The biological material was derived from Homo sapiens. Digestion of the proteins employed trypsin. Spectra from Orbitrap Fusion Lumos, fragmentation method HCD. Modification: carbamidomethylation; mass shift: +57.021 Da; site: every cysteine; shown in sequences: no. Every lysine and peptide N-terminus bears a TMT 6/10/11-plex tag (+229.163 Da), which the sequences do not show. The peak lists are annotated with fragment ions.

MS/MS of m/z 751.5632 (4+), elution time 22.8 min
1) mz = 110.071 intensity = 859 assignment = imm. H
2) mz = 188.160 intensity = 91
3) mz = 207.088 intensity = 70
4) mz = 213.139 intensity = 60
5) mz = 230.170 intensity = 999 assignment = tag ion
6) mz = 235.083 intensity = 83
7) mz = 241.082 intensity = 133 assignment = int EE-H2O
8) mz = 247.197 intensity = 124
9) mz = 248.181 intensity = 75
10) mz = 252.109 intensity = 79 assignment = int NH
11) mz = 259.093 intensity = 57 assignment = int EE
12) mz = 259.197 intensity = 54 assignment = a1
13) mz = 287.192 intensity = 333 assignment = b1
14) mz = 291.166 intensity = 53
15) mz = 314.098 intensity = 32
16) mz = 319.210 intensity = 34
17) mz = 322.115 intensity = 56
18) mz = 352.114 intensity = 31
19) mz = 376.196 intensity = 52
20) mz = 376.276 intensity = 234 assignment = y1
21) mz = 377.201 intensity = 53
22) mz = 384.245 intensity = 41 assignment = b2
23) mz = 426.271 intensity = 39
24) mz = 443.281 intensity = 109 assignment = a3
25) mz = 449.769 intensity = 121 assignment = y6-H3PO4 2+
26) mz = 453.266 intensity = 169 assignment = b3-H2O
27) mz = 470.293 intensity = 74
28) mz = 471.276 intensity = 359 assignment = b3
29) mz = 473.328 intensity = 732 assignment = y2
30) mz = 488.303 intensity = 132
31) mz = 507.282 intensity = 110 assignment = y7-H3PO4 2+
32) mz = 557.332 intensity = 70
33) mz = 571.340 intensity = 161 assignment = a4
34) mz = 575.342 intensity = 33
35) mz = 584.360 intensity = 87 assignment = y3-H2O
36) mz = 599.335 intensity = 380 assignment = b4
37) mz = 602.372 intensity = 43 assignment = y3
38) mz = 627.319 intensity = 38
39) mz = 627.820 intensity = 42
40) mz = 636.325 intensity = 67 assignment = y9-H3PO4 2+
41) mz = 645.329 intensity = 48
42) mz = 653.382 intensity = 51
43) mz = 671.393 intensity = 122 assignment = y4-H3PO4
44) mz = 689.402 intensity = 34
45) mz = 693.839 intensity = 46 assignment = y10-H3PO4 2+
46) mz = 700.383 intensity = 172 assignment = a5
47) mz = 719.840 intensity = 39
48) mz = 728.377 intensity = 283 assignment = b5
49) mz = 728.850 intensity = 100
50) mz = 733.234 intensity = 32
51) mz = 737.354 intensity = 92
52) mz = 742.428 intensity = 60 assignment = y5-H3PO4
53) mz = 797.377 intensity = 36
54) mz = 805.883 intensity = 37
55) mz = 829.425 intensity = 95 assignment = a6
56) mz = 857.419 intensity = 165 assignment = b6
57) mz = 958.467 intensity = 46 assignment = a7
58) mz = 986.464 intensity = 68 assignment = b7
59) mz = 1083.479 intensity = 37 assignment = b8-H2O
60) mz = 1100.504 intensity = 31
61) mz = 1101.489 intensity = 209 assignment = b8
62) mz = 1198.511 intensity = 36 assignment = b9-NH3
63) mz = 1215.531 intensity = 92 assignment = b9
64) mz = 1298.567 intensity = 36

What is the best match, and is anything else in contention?
GPSQEEEDNHS(ph)DEEDRAS(ph)EPK [99%]

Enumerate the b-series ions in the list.
b1, b2, b3, b4, b5, b6, b7, b8 and b9.

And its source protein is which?
Zinc finger CCCH domain-containing protein 18 (ZC3H18, Q86VM9), residues 57 to 77.

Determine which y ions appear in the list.
y1, y2 and y3.